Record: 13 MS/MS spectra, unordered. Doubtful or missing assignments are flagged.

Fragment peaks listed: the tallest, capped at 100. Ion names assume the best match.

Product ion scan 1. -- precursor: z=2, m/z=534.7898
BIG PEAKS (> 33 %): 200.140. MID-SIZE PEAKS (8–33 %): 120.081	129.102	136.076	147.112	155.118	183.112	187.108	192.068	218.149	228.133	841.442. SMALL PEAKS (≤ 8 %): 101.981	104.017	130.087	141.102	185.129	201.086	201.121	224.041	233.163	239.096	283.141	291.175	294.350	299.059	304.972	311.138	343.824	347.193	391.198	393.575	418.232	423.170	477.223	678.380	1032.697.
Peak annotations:
| m/z | ion |
|---|---|
| 147.11 | y1 +K |
| 218.15 | y2 +A |
| 347.19 | y3 +E |
| 418.23 | y4 +A |
| 678.38 | y6 +FL |
| 841.44 | y7 +Y |
| 228.13 | b2 +NI |
| 391.20 | b3 +Y |
| 129.10 | y1-H2O |
| 130.09 | y1-NH3 |
| 201.12 | y2-NH3 |
| 200.14 | a2 |
| 185.13 | LA internal |
| 201.09 | AE internal |
| 283.14 | YF-CO internal |
| 311.14 | YF internal |
| 120.08 | imm F |
| 136.08 | imm Y |
Interpretation: NIYFLAEAK
Chance of being right: 99%
Residues the ladder does not order: N1-I2, F4-L5

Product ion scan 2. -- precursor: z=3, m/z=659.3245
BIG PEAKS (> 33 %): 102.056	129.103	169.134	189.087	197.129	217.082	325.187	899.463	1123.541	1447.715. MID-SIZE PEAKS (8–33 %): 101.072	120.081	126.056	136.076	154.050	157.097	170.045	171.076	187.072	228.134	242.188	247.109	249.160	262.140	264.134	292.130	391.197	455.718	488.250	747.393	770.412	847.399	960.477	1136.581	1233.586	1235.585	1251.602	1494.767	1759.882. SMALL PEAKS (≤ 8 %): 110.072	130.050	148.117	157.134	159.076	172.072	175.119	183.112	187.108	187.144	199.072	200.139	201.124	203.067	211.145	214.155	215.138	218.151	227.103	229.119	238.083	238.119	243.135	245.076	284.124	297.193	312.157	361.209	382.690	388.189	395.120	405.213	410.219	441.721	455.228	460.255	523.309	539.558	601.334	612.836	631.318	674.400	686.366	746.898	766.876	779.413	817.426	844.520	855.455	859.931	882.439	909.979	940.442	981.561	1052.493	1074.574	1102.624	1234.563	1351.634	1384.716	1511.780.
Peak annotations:
| m/z | ion |
|---|---|
| 262.14 | y2 +DK |
| 361.21 | y3 +V |
| 674.40 | y6 +TVL |
| 844.52 | y8 +GI |
| 981.56 | y9 +H |
| 612.84 | y11++ +DQ |
| 686.37 | y12++ +F |
| 779.41 | y14++ +SV |
| 1759.88 | y16 +SD |
| 217.08 | b2 +SE |
| 129.10 | y1-H2O |
| 770.41 | y14-H2O++ |
| 199.07 | b2-H2O |
| 189.09 | a2 |
| 101.07 | imm Q |
| 102.06 | imm E |
| 110.07 | imm H |
| 120.08 | imm F |
Interpretation: SESDSVFDQHGITVLVDK
Chance of being right: 90%
Residues the ladder does not order: S1-E2, S3-D4, S5-V6, D8-Q9, G11-I12, T13-L15, D17-K18

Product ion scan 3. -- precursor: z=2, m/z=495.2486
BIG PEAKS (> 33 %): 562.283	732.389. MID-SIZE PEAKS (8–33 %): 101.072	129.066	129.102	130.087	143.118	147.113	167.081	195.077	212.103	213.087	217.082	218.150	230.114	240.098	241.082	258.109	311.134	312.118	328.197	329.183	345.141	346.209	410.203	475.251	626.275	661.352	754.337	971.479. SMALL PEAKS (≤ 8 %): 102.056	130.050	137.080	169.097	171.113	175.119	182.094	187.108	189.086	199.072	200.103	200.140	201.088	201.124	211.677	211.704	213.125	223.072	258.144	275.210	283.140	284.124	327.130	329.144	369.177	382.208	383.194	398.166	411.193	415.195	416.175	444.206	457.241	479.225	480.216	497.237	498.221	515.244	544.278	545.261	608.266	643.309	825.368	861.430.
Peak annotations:
| m/z | ion |
|---|---|
| 147.11 | y1 +K |
| 218.15 | y2 +A |
| 346.21 | y3 +Q |
| 475.25 | y4 +E |
| 562.28 | y5 +S |
| 661.35 | y6 +V |
| 732.39 | y7 +A |
| 861.43 | y8 +E |
| 258.11 | b2 +QE |
| 329.14 | b3 +A |
| 515.24 | b5 +VS |
| 129.10 | y1-H2O |
| 130.09 | y1-NH3 |
| 200.14 | y2-H2O |
| 201.12 | y2-NH3 |
| 328.20 | y3-H2O |
| 329.18 | y3-NH3 |
| 457.24 | y4-H2O |
| 544.28 | y5-H2O |
| 545.26 | y5-NH3 |
| 240.10 | b2-H2O |
| 241.08 | b2-NH3 |
| 311.13 | b3-H2O |
| 312.12 | b3-NH3 |
| 410.20 | b4-H2O |
| 497.24 | b5-H2O |
| 498.22 | b5-NH3 |
| 626.28 | b6-H2O |
| 754.34 | b7-H2O |
| 825.37 | b8-H2O |
| 101.07 | a1 |
| 230.11 | a2 |
| 143.12 | AV-CO internal |
| 169.10 | VS-H2O internal |
| 171.11 | AV internal |
| 187.11 | VS internal |
| 189.09 | SE-CO internal |
| 199.07 | SE-H2O internal |
| 200.10 | QA internal |
| 201.09 | EA internal |
| 217.08 | SE internal |
| 258.14 | AVS internal |
| 327.13 | SEQ-H2O internal |
| 345.14 | SEQ internal |
| 416.18 | SEQA internal |
| 444.21 | VSEQ internal |
| 102.06 | imm E |
Interpretation: QEAVSEQAK
Chance of being right: 99%
Residues the ladder does not order: none

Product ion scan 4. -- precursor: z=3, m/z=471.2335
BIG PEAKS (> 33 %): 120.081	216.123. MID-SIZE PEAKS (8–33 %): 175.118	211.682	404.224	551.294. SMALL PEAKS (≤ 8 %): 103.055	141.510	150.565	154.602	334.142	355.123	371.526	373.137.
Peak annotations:
| m/z | ion |
|---|---|
| 175.12 | y1 +R |
| 404.22 | y3 +TQ |
| 551.29 | y4 +F |
| 373.14 | b3 +ENE |
| 355.12 | b3-H2O |
| 120.08 | imm F |
Interpretation: ENELLDFFTQR
Chance of being right: 90%
Residues the ladder does not order: E1-E3, L4-F7, T9-Q10

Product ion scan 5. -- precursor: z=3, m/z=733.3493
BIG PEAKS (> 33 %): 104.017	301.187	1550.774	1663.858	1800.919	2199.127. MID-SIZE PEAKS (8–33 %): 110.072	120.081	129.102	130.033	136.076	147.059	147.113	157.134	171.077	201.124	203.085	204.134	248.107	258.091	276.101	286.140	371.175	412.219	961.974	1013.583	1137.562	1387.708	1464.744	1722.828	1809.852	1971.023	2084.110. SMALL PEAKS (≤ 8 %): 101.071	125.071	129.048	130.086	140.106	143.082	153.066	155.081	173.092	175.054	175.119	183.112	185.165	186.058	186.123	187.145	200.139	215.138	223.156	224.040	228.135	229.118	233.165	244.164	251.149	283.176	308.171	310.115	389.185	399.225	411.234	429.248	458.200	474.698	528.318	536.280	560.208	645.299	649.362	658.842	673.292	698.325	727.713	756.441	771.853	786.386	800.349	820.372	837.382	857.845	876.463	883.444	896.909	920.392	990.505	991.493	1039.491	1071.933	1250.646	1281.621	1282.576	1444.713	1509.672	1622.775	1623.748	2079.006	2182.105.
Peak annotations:
| m/z | ion |
|---|---|
| 147.11 | y1 +K |
| 204.13 | y2 +G |
| 301.19 | y3 +P |
| 429.25 | y4 +Q |
| 528.32 | y5 +V |
| 876.46 | y8 +GYQ |
| 990.51 | y9 +N |
| 1137.56 | y10 +F |
| 1250.65 | y11 +L |
| 1387.71 | y12 +H |
| 1444.71 | y13 +G |
| 1722.83 | y15 +YD |
| 1809.85 | y16 +S |
| 961.97 | y17++ +I |
| 276.10 | b2 +C[+71.0371]T |
| 389.19 | b3 +I |
| 474.70 | b8++ |
| 129.10 | y1-H2O |
| 130.09 | y1-NH3 |
| 186.12 | y2-H2O |
| 283.18 | y3-H2O |
| 411.23 | y4-H2O |
| 412.22 | y4-NH3 |
| 896.91 | y16-NH3++ |
| 258.09 | b2-H2O |
| 371.18 | b3-H2O |
| 458.20 | b4-H2O |
| 147.06 | a1 |
| 248.11 | a2 |
| 308.17 | GHL internal |
| 310.12 | DGH internal |
| 101.07 | imm Q |
| 110.07 | imm H |
| 120.08 | imm F |
| 136.08 | imm Y |
Interpretation: C[+71.0371]TISYDGHLFNGYQVQPGK
Chance of being right: 90%

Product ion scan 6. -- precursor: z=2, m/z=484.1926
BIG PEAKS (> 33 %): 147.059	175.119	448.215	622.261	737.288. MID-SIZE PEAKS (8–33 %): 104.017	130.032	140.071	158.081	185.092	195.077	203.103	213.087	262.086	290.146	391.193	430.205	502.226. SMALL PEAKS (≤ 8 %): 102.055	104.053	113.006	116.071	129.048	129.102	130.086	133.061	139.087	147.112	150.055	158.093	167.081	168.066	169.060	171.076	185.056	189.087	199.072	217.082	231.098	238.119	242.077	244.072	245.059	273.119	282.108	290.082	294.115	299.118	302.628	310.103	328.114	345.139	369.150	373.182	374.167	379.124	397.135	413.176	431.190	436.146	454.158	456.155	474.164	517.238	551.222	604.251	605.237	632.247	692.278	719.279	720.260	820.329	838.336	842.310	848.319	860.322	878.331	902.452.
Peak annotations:
| m/z | ion |
|---|---|
| 175.12 | y1 +R |
| 290.15 | y2 +D |
| 391.19 | y3 +T |
| 448.22 | y4 +G |
| 622.26 | y5 +C[+71.0371] |
| 737.29 | y6 +D |
| 369.15 | y6++ |
| 838.34 | y7 +T |
| 231.10 | b2 +ET |
| 158.09 | y1-NH3 |
| 273.12 | y2-NH3 |
| 373.18 | y3-H2O |
| 374.17 | y3-NH3 |
| 430.21 | y4-H2O |
| 431.19 | y4-NH3 |
| 604.25 | y5-H2O |
| 605.24 | y5-NH3 |
| 302.63 | y5-H2O++ |
| 719.28 | y6-H2O |
| 720.26 | y6-NH3 |
| 820.33 | y7-H2O |
| 213.09 | b2-H2O |
| 328.11 | b3-H2O |
| 102.06 | a1 |
| 203.10 | a2 |
| 189.09 | TD-CO internal |
| 199.07 | TD-H2O internal |
| 217.08 | TD internal |
| 262.09 | DC[+71.0371]-CO internal |
| 290.08 | DC[+71.0371] internal |
Interpretation: ETDC[+71.0371]GTDR
Chance of being right: 90%

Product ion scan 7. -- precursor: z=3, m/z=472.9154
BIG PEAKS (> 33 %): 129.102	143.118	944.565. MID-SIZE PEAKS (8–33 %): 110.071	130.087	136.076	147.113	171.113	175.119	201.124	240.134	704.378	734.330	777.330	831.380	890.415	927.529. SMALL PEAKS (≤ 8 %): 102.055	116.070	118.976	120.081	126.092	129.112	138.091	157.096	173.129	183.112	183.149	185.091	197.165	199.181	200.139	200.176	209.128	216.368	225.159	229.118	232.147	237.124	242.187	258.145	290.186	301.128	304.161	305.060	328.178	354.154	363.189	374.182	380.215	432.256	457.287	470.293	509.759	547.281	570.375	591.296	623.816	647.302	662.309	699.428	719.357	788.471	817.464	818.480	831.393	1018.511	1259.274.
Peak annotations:
| m/z | ion |
|---|---|
| 147.11 | y1 +K |
| 432.26 | y3 +RE |
| 547.28 | y4 +D |
| 662.31 | y5 +D |
| 777.33 | y6 +D |
| 890.42 | y7 +L |
| 1018.51 | y8 +K |
| 509.76 | y8++ |
| 623.82 | y10++ +VE |
| 171.11 | b2 +GI |
| 129.10 | y1-H2O |
| 130.09 | y1-NH3 |
| 258.15 | y2-H2O |
| 143.12 | a2 |
| 242.19 | a3 |
| 470.29 | IVEK internal |
| 102.06 | imm E |
| 129.11 | imm R |
Interpretation: GIVEKLDDDREK
Chance of being right: 99%
Residues the ladder does not order: G1-I2, V3-E4, R10-E11

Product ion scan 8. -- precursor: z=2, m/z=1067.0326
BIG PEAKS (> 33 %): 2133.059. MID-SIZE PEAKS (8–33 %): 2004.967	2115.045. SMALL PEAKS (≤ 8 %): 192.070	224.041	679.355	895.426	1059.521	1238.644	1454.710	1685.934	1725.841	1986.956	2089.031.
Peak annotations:
| m/z | ion |
|---|---|
| 679.36 | y5 |
| 895.43 | y7 +TD |
| 1238.64 | b11 |
| 1454.71 | b13 +TD |
| 1725.84 | b15 +RD |
| 1986.96 | b17 +NF |
| 2133.06 | prec |
Interpretation: TGQPLEVIERDTDRDNFK
Chance of being right: 60%
Next best: other 40%

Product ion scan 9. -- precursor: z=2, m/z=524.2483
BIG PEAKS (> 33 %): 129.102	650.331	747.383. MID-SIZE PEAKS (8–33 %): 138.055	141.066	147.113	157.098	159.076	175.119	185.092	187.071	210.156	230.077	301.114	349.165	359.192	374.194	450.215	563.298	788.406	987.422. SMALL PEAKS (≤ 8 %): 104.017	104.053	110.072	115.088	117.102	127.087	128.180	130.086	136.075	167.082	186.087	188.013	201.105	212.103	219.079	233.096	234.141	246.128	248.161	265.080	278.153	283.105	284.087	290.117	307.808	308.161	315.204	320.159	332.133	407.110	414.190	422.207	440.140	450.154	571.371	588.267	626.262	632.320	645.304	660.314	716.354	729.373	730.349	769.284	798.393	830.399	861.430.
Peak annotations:
| m/z | ion |
|---|---|
| 175.12 | y1 +R |
| 349.17 | y2 +C[+71.0371] |
| 450.22 | y3 +T |
| 563.30 | y4 +L |
| 650.33 | y5 +S |
| 747.38 | y6 +P |
| 374.19 | y6++ |
| 861.43 | y7 +N |
| 187.07 | b2 +AD |
| 301.11 | b3 +N |
| 332.13 | y2-NH3 |
| 632.32 | y5-H2O |
| 729.37 | y6-H2O |
| 730.35 | y6-NH3 |
| 422.21 | y7-H2O++ |
| 283.11 | b3-H2O |
| 284.09 | b3-NH3 |
| 159.08 | a2 |
| 157.10 | PS-CO internal |
| 167.08 | PS-H2O internal |
| 185.09 | PS internal |
| 212.10 | NP internal |
| 230.08 | DN internal |
Interpretation: ADNPSLTC[+71.0371]R
Chance of being right: 90%

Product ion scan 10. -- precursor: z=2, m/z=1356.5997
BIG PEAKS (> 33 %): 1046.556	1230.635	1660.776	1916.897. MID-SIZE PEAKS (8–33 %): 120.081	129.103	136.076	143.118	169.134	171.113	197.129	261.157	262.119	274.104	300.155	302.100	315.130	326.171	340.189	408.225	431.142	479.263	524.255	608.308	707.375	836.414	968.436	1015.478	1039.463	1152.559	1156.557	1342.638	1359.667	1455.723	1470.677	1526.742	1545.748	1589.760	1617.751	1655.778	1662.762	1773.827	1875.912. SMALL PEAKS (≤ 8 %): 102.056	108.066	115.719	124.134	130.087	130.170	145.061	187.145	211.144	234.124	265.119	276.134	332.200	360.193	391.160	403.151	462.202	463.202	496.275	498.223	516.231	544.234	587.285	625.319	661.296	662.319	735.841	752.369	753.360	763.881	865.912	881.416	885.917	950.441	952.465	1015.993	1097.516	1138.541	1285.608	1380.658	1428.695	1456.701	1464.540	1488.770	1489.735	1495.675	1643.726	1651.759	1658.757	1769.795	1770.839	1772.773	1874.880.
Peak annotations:
| m/z | ion |
|---|---|
| 524.26 | y4 |
| 752.37 | y6 +LD |
| 881.42 | y7 +E |
| 968.44 | y8 +S |
| 1039.46 | y9 +A |
| 1152.56 | y10 +L |
| 1380.66 | y12 +DI |
| 1495.68 | y13 +D |
| 1658.76 | y14 +Y |
| 1772.77 | y15 +N |
| 145.06 | b2 +SG |
| 274.10 | b3 +E |
| 662.32 | b6 +FQL |
| 102.06 | imm E |
| 120.08 | imm F |
| 136.08 | imm Y |
Interpretation: SGEFQLDYNYDDILASELDGYER
Chance of being right: 90%
Residues the ladder does not order: S1-G2, F4-L6, D7-Y8, D12-I13, L18-D19, G20-R23

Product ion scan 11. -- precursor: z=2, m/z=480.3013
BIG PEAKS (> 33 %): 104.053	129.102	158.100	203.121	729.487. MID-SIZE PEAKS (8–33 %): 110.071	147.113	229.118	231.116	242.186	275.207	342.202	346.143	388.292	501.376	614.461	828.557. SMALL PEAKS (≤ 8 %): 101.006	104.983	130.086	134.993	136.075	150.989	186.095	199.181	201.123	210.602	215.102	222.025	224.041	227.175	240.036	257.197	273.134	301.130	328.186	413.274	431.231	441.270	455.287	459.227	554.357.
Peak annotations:
| m/z | ion |
|---|---|
| 147.11 | y1 +K |
| 275.21 | y2 +K |
| 388.29 | y3 +I |
| 501.38 | y4 +I |
| 614.46 | y5 +I |
| 729.49 | y6 +D |
| 828.56 | y7 +V |
| 231.12 | b2 +MV |
| 346.14 | b3 +D |
| 459.23 | b4 +I |
| 129.10 | y1-H2O |
| 130.09 | y1-NH3 |
| 257.20 | y2-H2O |
| 203.12 | a2 |
| 431.23 | a4 |
| 199.18 | II-CO internal |
| 201.12 | DI-CO internal |
| 215.10 | VD internal |
| 227.18 | II internal |
| 229.12 | DI internal |
| 242.19 | IK internal |
| 328.19 | VDI internal |
| 342.20 | DII internal |
| 441.27 | VDII internal |
| 455.29 | DIII internal |
| 104.05 | imm M |
Interpretation: MVDIIIKK
Chance of being right: 99%
Residues the ladder does not order: none

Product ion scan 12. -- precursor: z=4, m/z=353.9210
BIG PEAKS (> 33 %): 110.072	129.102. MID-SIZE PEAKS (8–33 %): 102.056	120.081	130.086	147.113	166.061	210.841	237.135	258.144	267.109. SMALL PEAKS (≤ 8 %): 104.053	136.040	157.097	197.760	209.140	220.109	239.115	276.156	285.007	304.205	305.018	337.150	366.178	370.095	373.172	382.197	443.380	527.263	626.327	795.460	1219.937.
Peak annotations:
| m/z | ion |
|---|---|
| 147.11 | y1 +K |
| 276.16 | y2 +E |
| 237.14 | b2 +VH |
| 366.18 | b3 +E |
| 626.33 | b5 +FL |
| 382.20 | b6++ +H |
| 129.10 | y1-H2O |
| 130.09 | y1-NH3 |
| 258.14 | y2-H2O |
| 373.17 | y3-NH3 |
| 209.14 | a2 |
| 239.12 | HE-CO internal |
| 267.11 | HE internal |
| 527.26 | HEFL internal |
| 102.06 | imm E |
| 104.05 | imm M |
| 110.07 | imm H |
| 120.08 | imm F |
Interpretation: VHEFLHEMNEK
Chance of being right: 99%
Residues the ladder does not order: V1-H2, F4-L5, E7-N9

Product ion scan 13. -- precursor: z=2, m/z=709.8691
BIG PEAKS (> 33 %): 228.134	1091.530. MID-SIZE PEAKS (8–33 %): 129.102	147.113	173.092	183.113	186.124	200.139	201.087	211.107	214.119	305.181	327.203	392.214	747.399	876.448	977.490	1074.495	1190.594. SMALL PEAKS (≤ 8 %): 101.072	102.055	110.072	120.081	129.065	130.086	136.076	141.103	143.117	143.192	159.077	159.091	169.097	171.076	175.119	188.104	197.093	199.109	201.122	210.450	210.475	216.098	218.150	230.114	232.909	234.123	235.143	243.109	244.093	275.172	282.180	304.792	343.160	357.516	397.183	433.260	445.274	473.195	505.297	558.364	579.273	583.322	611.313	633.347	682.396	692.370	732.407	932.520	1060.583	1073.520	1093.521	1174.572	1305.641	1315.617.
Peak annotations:
| m/z | ion |
|---|---|
| 147.11 | y1 +K |
| 275.17 | y2 +Q |
| 445.27 | y4 +GI |
| 558.36 | y5 +L |
| 732.41 | y6 +C[+71.0371] |
| 932.52 | y8 +TV |
| 1060.58 | y10 +GA |
| 201.09 | b2 +AE |
| 129.10 | y1-H2O |
| 130.09 | y1-NH3 |
| 173.09 | a2 |
| 230.11 | a3 |
| 101.07 | imm Q |
| 102.06 | imm E |
Interpretation: AEGTGATVC[+71.0371]LGIQK
Chance of being right: 90%
Looks chimeric with: INVNTENQISSAK, charge 2, m/z 709.37; its peaks: y2 218.15, b2 228.13, y3 305.18, b3 327.20, y4 392.21, y5 505.30, y7 747.40, y8 876.45, y9 977.49, y10 1091.53, y11 1190.59

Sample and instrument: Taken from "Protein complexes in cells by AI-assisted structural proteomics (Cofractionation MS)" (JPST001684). Biological source: Bacillus subtilis subsp. subtilis str. 168. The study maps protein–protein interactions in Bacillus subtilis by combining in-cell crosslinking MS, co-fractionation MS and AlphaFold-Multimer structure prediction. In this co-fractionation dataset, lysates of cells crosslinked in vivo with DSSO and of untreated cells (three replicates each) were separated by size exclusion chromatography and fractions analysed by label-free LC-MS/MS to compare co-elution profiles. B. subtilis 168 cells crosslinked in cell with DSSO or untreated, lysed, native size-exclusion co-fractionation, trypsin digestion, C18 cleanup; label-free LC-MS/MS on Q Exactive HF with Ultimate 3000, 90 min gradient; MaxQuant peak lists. The protease here was trypsin.